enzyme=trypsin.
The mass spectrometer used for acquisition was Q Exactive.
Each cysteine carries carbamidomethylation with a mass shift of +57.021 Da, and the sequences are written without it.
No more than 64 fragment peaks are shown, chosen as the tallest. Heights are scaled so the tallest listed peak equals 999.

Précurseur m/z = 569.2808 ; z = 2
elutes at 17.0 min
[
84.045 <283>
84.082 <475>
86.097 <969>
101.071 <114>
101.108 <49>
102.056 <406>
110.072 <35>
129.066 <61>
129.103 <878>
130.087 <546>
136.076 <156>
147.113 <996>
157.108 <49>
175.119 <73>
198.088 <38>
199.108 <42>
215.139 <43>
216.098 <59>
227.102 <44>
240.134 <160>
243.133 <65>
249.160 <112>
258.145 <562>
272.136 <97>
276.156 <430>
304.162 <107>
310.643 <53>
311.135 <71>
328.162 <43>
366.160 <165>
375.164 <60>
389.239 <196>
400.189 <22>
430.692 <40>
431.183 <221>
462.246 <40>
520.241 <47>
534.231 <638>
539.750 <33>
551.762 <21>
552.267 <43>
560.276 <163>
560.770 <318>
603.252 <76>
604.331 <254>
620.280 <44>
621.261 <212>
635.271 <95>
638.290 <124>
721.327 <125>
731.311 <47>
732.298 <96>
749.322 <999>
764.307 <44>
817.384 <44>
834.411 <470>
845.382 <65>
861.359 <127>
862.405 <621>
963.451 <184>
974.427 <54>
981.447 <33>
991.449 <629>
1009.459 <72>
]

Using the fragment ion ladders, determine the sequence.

The precursor sits at m/z 569.2808 with charge 2+, so the neutral mass is 1136.547 Da.

From a start of water plus a proton (19.018), the y ions read from the C-terminal end:
y1 147.113: +128.095 = K
y2 276.156: +129.043 = E
y3 389.239: +113.083 = L/I
y5 604.331: +215.092 = maybe N + T, or Q + S; order not shown
y? 981.447: +377.116 = a gap, not read here
Last y ion to whole peptide (MH+): 156.11 = R

Beginning at a proton (1.007), read the b ions from the N-terminus:
b2 272.136: +271.129 = maybe D + R; order not shown
b4 534.231: +262.095 = maybe D + F, or M + M; order not shown
b5 621.261: +87.030 = S
b6 749.322: +128.061 = Q
b7 862.405: +113.083 = L/I
b8 991.449: +129.044 = E
MH+ minus water minus the last b ion: 128.09 = K

The complement of y 981.447 lies 115.02 from b 272.136: D

Combined: RD[gap 262.095]SQLEK. These steps give only the mass of each gap. Mass does not tell L from I, so L stands for either.

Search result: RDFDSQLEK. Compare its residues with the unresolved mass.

FD weighs 262.095, for the gap of 262.095.
Calculated mass 1136.546 Da; observed 1136.547 Da.

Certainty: very high
Fragment annotation: {"b6": 749.322, "y1": 147.113, "imm L/I": 86.097, "y1-H2O": 129.103, "b4": 534.231, "b8": 991.449, "b7": 862.405, "y2-H2O": 258.145, "y1-NH3": 130.087, "imm K-NH3": 84.082, "a7": 834.411, "y2": 276.156, "imm E": 102.056, "precursor-NH3++": 560.770, "imm E-H2O": 84.045, "y5": 604.331, "b5": 621.261, "y3": 389.239, "y8-H2O": 963.451, "b6-H2O++": 366.160, "precursor-H2O++": 560.276, "a6": 721.327, "imm Q": 101.071, "b2": 272.136, "b6-NH3": 732.298, "b5-H2O": 603.252, "b5++": 311.135, "b7-NH3": 845.382, "int LE": 243.133, "b6++": 375.164, "int SQ": 216.098, "b8-NH3": 974.427, "imm K": 101.108, "b6-H2O": 731.311, "int LE-CO": 215.139, "int SQ-H2O": 198.088, "y8": 981.447}